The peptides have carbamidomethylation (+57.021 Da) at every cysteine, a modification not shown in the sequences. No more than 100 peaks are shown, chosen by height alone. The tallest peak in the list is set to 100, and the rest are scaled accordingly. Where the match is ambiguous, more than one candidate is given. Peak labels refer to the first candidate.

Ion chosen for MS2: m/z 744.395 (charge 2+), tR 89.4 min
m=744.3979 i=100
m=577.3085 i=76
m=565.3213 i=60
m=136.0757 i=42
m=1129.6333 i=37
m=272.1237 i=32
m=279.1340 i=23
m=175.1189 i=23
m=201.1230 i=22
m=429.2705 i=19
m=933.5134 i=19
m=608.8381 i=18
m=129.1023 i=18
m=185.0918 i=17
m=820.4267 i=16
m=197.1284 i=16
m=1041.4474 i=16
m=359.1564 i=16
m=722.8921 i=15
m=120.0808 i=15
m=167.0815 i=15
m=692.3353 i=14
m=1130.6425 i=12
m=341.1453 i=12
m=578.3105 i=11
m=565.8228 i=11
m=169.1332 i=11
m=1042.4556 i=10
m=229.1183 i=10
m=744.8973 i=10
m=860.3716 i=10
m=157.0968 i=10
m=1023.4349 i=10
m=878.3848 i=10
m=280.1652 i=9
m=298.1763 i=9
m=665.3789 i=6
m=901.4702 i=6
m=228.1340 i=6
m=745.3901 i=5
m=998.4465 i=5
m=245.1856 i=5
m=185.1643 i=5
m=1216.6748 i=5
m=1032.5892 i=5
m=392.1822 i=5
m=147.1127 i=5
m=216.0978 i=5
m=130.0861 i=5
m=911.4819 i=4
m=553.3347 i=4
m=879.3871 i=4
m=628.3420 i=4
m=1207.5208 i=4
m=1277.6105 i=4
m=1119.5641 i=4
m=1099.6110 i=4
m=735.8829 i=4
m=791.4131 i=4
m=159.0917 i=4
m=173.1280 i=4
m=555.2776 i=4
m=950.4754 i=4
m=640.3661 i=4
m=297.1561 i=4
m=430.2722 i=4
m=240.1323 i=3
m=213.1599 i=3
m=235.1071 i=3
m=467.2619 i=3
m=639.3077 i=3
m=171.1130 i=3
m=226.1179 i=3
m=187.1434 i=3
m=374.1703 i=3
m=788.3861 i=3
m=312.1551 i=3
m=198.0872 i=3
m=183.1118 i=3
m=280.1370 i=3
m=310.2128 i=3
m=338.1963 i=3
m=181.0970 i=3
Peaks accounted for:
744.3979	parent++
577.3085	y_5+
565.3213	y_10++
1129.6333	y_10+
272.1237	b_2+
175.1189	y_1+
201.1230	internal IS
933.5134	y_8+
608.8381	y_11++
185.0918	internal SP
820.4267	y_7+
197.1284	internal PV
359.1564	b_3+
120.0808	imm F
167.0815	internal SP-H2O
692.3353	y_6+
1130.6425	y_10+ 13C
341.1453	b_3-H2O+
578.3105	y_5+ 13C
565.8228	y_10++ 13C
169.1332	internal PV-CO
744.8973	parent++ 13C
157.0968	internal SP-CO
280.1652	internal ISP-H2O
298.1763	internal ISP
665.3789	y_12++
185.1643	internal VL-CO
1216.6748	y_11+
1032.5892	y_9+
911.4819	b_8+
553.3347	internal PVLKD
735.8829	parent-NH3++
173.1280	internal IS-CO
555.2776	b_5+
213.1599	internal VL
235.1071	internal SF
467.2619	y_8++
183.1118	internal IS-H2O
310.2128	internal PVL
Putative IDs:
* [Carbamyl]-DISPVLKDPASFR [0.80]
* another sequence or form [0.20]

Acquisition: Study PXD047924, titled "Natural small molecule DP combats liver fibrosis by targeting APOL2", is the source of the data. Taxonomy: Homo sapiens. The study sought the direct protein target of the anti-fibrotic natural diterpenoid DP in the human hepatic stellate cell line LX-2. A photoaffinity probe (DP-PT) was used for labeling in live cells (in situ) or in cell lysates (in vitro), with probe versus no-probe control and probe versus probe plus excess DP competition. Conditions of this sample: strain: LX-2; material: hepatic stellate cells (live-cell labeling); comparison: 10 µM DP-PT probe versus no-probe control. Proteins were proteolysed with trypsin. MS2 spectra: HCD, acquired on Q Exactive.